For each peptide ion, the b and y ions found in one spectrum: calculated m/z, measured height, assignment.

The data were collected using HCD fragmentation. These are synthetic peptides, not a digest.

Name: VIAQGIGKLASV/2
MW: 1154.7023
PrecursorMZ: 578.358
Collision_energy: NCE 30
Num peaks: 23
118.086 11 y1
205.118 46 y2
213.160 100 b2
276.155 3 y3
284.197 23 b3
389.239 4 y4
412.255 5 b4
436.764 9 y9 2+
469.277 7 b5
472.282 6 y10 2+
517.334 9 y5
574.356 56 y6
582.361 10 b6
639.382 3 b7
687.440 14 y7
744.461 82 y8
767.477 7 b8
872.520 12 y9
880.561 7 b9
943.557 87 y10
951.599 16 b10
1038.631 4 b11
1056.641 4 y11

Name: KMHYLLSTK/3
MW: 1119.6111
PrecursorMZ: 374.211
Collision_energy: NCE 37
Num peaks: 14
147.113 96 y1
199.104 4 b3 2+
248.160 83 y2
260.143 12 b2
280.636 2 b4 2+
335.193 100 y3
337.178 4 b5 2+
397.202 42 b3
431.245 6 y7 2+
448.277 37 y4
560.265 12 b4
561.361 12 y5
673.349 4 b5
724.424 6 y6

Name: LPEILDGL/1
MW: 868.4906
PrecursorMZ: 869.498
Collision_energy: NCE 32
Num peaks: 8
211.144 17 b2
304.150 5 y3
340.187 100 b3
453.271 48 b4
566.355 10 b5
681.382 14 b6
738.403 8 b7
756.414 10 y7

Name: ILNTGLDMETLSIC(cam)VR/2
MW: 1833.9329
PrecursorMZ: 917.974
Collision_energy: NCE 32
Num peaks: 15
175.119 33 y1
227.175 25 b2
341.218 18 b3
434.218 30 y3
547.302 21 y4
634.334 49 y5
747.418 27 y6
848.466 55 y7
977.508 62 y8
1108.549 77 y9
1223.576 100 y10
1336.660 33 y11
1393.681 84 y12
1494.729 39 y13
1608.772 32 y14

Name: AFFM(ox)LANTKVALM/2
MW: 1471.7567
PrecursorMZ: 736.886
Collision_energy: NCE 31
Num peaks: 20
150.058 100 y1
219.113 69 b2
263.142 90 y2
366.181 70 b3
513.217 68 b4
520.765 26 b9 2+
561.343 25 y5
570.299 15 b10 2+
605.818 44 b11 2+
626.301 36 b5
662.391 19 y6
697.338 16 b6
776.433 35 y7
847.471 76 y8
912.428 29 b8
960.555 44 y9
1040.523 23 b9
1107.590 16 y10
1139.592 41 b10
1210.629 70 b11

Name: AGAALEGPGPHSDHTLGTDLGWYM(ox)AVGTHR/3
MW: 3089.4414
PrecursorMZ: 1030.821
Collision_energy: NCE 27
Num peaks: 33
200.103 25 b3
271.140 25 b4
384.224 25 b5
470.247 38 y4
513.267 25 b6
569.315 12 y5
570.288 12 b7
640.353 12 y6
653.822 12 y11 2+
699.823 25 b15 2+
756.365 25 b16 2+
784.876 12 b17 2+
787.388 25 y7
835.400 25 b18 2+
892.914 62 b19 2+
949.456 50 b20 2+
950.451 50 y8
965.965 25 y17 2+
977.966 38 b21 2+
1066.995 12 y19 2+
1071.006 38 b22 2+
1136.531 25 y9
1152.538 25 b23 2+
1184.050 12 y21 2+
1193.552 50 y10
1261.088 50 y23 2+
1261.574 75 b25 2+
1289.598 100 y24 2+
1306.636 38 y11
1311.108 25 b26 2+
1354.120 50 y25 2+
1410.661 25 y26 2+
1579.732 12 y14

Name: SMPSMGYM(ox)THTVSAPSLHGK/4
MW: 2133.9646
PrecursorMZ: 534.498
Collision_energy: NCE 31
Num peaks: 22
147.113 18 y1
204.134 24 y2
219.080 46 b2
237.138 4 y7 3+
319.685 93 y6 2+
341.193 53 y3
454.277 20 y4
534.596 16 y15 3+
541.309 50 y5
567.307 7 y11 2+
638.362 100 y6
639.638 47 y18 3+
691.348 8 y13 2+
709.399 19 y7
772.880 16 y14 2+
796.431 50 y8
801.391 78 y15 2+
866.911 35 y16 2+
895.500 27 y9
910.427 48 y17 2+
996.547 34 y10
1133.606 5 y11

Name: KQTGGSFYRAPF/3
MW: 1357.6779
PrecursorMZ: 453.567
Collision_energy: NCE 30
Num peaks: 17
166.086 2 y1
257.161 4 b2
263.139 28 y2
327.174 3 y5 2+
334.176 6 y3
358.208 4 b3
400.708 4 y6 2+
415.230 3 b4
472.251 13 b5
490.277 37 y4
513.262 20 b9 2+
548.780 29 b10 2+
559.283 35 b6
597.307 2 b11 2+
653.341 100 y5
706.352 7 b7
800.409 15 y6

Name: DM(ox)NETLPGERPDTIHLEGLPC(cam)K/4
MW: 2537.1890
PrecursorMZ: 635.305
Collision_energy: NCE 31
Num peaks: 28
147.113 12 y1
263.070 41 b2
307.143 8 y2
377.113 9 b3
404.196 59 y3
477.247 22 y8 2+
506.155 7 b4
512.605 2 y13 3+
517.280 3 y4
574.302 18 y5
574.626 5 y15 3+
584.313 6 y10 2+
606.977 99 y16 3+
644.672 26 y17 3+
678.354 18 y18 3+
690.353 3 y12 2+
703.344 25 y6
721.369 14 y19 3+
759.383 16 y20 3+
816.428 27 y7
832.925 2 y14 2+
861.436 6 y15 2+
909.962 100 y16 2+
953.487 7 y8
966.504 9 y17 2+
1017.028 16 y18 2+
1081.549 2 y19 2+
1167.619 2 y10